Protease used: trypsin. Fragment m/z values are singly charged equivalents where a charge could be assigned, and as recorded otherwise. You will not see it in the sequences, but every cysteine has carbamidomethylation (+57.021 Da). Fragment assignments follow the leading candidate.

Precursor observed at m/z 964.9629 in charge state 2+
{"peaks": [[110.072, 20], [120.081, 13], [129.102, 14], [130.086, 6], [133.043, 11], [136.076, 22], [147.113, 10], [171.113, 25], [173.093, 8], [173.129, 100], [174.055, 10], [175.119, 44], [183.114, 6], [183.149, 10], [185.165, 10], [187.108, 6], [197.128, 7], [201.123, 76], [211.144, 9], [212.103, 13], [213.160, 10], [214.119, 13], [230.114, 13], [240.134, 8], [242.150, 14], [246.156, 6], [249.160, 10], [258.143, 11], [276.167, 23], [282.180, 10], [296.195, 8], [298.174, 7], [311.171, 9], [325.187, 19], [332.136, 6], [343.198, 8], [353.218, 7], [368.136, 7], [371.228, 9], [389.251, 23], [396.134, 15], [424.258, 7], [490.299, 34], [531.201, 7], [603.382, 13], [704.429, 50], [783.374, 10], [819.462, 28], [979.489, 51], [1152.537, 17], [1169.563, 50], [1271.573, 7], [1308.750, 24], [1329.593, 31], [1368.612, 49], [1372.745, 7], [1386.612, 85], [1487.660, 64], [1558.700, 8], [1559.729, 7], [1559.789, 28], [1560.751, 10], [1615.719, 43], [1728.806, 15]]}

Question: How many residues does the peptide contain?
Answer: It has 17 residues.

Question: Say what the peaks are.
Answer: 133.043 is imm C(cam) | 171.113 is LG internal | 173.093 is AT internal | 173.129 is a2 | 175.119 is y1 | 183.114 is b2-H2O | 185.165 is VL-CO internal | 201.123 is b2 | 212.103 is GAT-H2O internal | 213.160 is VL internal | 230.114 is GAT internal | 242.150 is LGA internal | 276.167 is y2 | 296.195 is b3-H2O | 343.198 is LGAT internal | 353.218 is b4-H2O | 371.228 is b4 | 389.251 is y3 | 424.258 is b5-H2O | 490.299 is y4 | 603.382 is y5 | 704.429 is y6 | 819.462 is y7 | 979.489 is y8 | 1152.537 is y9-NH3 | 1169.563 is y9 | 1329.593 is y10 | 1368.612 is y11-H2O | 1386.612 is y11 | 1487.660 is y12 | 1558.700 is y13 | 1615.719 is y14 | 1728.806 is y15

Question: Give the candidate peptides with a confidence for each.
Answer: TVLGATGCW(+3.99)CDTLTLTR [90%]